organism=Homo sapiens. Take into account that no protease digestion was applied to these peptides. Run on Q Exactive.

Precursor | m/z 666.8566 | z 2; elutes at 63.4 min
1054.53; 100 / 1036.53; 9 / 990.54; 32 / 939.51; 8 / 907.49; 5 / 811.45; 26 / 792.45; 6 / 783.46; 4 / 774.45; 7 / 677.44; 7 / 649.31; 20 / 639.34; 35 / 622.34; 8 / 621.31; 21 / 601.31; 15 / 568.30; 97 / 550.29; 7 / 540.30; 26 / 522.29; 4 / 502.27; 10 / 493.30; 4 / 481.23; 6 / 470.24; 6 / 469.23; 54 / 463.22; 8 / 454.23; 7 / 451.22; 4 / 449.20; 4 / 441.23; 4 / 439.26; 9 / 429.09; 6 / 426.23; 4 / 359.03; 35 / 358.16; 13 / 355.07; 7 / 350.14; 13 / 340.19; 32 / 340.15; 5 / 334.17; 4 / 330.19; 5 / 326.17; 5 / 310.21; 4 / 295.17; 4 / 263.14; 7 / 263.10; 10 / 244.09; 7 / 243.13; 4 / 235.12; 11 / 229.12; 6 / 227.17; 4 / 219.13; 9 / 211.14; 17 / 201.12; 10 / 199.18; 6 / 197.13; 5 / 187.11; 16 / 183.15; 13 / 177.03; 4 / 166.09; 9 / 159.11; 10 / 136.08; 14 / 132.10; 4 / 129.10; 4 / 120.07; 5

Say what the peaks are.
y1 at 166.09, b5 at 601.31, a7 at 783.46, b7 at 811.45, b8 at 939.51, b9-CH4SO at 990.54, b9-H2O at 1036.53, b9 at 1054.53

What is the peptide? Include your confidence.
M(+15.99)PSRLPIQDIF, probability 0.99